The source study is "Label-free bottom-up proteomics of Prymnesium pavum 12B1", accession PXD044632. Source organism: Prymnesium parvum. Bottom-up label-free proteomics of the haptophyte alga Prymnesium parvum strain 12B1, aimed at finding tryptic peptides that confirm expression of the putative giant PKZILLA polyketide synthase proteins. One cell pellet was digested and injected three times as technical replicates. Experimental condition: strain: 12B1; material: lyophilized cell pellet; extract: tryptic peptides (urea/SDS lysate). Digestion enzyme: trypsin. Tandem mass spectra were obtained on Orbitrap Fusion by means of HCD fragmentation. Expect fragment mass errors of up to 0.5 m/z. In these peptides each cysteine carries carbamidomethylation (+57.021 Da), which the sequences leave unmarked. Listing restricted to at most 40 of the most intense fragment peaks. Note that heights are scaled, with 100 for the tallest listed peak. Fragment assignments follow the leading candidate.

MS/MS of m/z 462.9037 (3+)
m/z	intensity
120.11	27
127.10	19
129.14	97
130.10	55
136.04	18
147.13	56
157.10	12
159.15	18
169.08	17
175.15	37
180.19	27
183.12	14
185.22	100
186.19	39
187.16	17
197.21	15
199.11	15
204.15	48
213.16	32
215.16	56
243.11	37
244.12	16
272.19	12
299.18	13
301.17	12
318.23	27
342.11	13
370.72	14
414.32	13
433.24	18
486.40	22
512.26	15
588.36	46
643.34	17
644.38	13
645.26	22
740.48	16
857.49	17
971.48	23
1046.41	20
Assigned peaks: y1-H2O (129.14), y1 (147.13), a2 (185.22), y2 (204.15), b2 (213.16), y3-NH3 (301.17), y3 (318.23), b3 (342.11), y4 (433.24), y6 (645.26)
Possible sequences:
  VLELMRPDDNGK, almost certain
Modifications: none
Precursor error: -5.8 ppm
Cleavages seen: 7 of 11
Protein match: DNA damage-binding protein 1 (AB1Y20_023502, A0AB34JEM3)
Position in protein: 37-48
Organism: Prymnesium parvum
Order not shown by the fragments: V1-L2, L4-R6, P7-D8